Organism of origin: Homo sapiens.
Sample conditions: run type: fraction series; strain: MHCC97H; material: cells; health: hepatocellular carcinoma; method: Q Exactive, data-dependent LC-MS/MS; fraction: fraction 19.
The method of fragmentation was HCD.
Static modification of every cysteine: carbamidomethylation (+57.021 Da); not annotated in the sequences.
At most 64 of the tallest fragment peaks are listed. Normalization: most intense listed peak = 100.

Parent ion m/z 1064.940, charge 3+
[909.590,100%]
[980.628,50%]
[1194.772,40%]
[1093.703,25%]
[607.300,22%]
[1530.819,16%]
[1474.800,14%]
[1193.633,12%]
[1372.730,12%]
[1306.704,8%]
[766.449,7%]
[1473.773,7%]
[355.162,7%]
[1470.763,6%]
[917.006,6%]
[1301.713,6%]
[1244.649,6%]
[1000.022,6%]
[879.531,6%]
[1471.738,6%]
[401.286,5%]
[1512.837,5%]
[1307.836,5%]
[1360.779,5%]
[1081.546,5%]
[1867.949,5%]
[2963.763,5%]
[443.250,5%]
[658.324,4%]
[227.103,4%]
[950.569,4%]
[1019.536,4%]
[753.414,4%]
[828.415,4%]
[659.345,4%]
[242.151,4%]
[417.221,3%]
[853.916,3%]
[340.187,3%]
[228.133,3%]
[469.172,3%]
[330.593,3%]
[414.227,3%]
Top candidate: KPEIAQVIASYTATGPEQLTLAPGQLILIR at M+1 [fairly high]
Modified residues: none | Chemical formula: C145H243N37O43 | Calculated mass: 3190.7965 Da | Intensity explained: 66% | Protein match: Intersectin-1 (ITSN1, Q15811) | Protein's organism: Homo sapiens
Peak labels:
PE internal	227.103
QV internal	228.133
QL internal	242.151
PEI internal	340.187
PEQ internal	355.162
y3	401.286
b7	766.449
b8	879.531
y8	909.590
b9	950.569
y9	980.628
y10	1093.703
y11	1194.772
b12	1301.713
y12	1307.836
b13	1372.730
b15	1530.819
b18-NH3	1867.949